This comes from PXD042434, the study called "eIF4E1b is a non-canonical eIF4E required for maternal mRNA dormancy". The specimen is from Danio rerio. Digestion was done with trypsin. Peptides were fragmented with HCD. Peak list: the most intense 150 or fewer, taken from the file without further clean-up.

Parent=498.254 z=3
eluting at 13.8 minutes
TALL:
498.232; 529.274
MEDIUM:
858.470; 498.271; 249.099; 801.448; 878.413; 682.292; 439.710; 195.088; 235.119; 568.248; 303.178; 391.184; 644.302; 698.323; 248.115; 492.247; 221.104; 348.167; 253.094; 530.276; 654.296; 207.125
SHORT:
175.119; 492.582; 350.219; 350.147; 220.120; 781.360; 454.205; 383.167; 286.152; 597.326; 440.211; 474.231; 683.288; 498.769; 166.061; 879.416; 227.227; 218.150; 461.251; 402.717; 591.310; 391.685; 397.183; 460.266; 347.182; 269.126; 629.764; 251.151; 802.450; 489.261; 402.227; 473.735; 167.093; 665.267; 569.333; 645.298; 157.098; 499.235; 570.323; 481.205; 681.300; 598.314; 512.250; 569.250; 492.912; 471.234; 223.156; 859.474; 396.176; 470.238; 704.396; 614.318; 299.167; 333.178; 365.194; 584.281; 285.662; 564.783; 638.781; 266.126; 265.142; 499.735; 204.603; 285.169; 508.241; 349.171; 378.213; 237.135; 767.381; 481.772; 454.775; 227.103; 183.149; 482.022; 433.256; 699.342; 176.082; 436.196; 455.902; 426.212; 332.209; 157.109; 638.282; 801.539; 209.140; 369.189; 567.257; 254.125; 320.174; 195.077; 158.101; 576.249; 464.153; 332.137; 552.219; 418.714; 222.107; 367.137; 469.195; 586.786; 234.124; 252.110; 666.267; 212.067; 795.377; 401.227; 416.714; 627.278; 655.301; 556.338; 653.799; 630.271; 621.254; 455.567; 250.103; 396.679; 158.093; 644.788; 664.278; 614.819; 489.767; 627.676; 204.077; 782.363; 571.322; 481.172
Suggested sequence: QHVLHPHDPEQR
Estimated confidence: confident, 99%
Modifications: none; Molecular formula: C64H97N23O19; Intensity explained: 46%; Cleavages seen: 10 of 11; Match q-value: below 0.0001; Species: Danio rerio
Labelled peaks:
m/z 157.11: y1-H2O
m/z 158.09: y1-NH3
m/z 175.12: y1
m/z 207.13: internal HP-CO
m/z 209.14: internal HV-CO
m/z 223.16: internal LH-CO
m/z 227.10: internal PE
m/z 235.12: internal HP
m/z 237.14: internal HV
m/z 248.12: b2-H2O
m/z 249.10: b2-NH3
m/z 250.10: b2-NH3 isotope
m/z 251.15: internal LH
m/z 253.09: internal HD
m/z 265.14: y4^2
m/z 266.13: b2
m/z 285.17: y2-H2O
m/z 286.15: y2-NH3
m/z 299.17: b5-H2O^2
m/z 303.18: y2
m/z 347.18: b3-H2O
m/z 348.17: b3-NH3
m/z 349.17: b3-NH3 isotope
m/z 350.15: internal PHD
m/z 350.22: internal HVL
m/z 365.19: b3
m/z 391.18: y6^2
m/z 391.69: y6^2 isotope
m/z 416.71: b7-NH3^2
m/z 439.71: y7^2
m/z 440.21: y7^2 isotope
m/z 455.57: y11^3
m/z 455.90: y11^3 isotope
m/z 460.27: b4-H2O
m/z 461.25: b4-NH3
m/z 473.74: b8-H2O^2
m/z 474.23: b8-NH3^2
m/z 492.25: prec-H2O^3
m/z 492.58: prec-H2O^3 isotope
m/z 492.91: prec-H2O^3 2nd isotope
m/z 508.24: y8^2
m/z 512.25: y4-NH3
m/z 529.27: y4
m/z 530.28: y4 isotope
m/z 564.78: y9^2
m/z 586.79: b10-H2O^2
m/z 597.33: b5-H2O
m/z 598.31: b5-NH3
m/z 614.32: y10^2
m/z 614.82: y10^2 isotope
m/z 627.28: y5-NH3
m/z 644.30: y5
m/z 781.36: y6
m/z 782.36: y6 isotope
m/z 878.41: y7
m/z 879.42: y7 isotope
Likely also present: HGPIVESTR, charge 2, m/z 498.27; its peaks: b2 195.09, y5 591.31, y6 704.40, y7 801.45, y8 858.47